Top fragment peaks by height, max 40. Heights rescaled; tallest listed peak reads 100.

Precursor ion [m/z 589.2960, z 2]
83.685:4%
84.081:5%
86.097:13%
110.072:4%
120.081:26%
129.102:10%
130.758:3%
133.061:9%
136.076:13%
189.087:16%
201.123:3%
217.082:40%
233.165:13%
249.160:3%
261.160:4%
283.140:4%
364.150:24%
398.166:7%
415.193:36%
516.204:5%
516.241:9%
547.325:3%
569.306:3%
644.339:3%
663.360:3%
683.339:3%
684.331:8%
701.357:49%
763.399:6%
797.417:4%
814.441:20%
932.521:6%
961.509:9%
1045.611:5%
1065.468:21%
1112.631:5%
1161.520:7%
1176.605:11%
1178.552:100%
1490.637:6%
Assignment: SEFLGKTPGQN (99%)
Modified residues: none
Monoisotopic mass: 1176.5775 Da
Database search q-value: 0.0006
From protein: Eukaryotic translation initiation factor 4 gamma 2 (EIF4G2, P78344)
Precursor neutral mass: 1176.577 Da
Residues whose order the peaks leave open: S1-E2, P8-Q10
Marked peaks: imm K-NH3 = 84.081; imm L/I = 86.097; imm F = 120.081; y1 = 133.061; a2 = 189.087; b2 = 217.082; FL-CO internal = 233.165; FL internal = 261.160; PGQ internal = 283.140; b3 = 364.150; y4-NH3 = 398.166; y4 = 415.193; y5 = 516.241; y6 = 644.339; y7-NH3 = 684.331; y7 = 701.357; b7 = 763.399; y8-NH3 = 797.417; y8 = 814.441; y9 = 961.509

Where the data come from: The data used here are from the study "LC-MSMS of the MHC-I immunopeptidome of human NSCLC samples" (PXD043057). This sample is of Homo sapiens origin. Sample details: material: lung tumor tissue; clinical group: non-small cell lung carcinoma; extract: MHC class I immunoprecipitation (W6/32), eluted peptides. Was there a digestion step? No, the peptides were measured without protease treatment. Instrument of acquisition: orbitrap.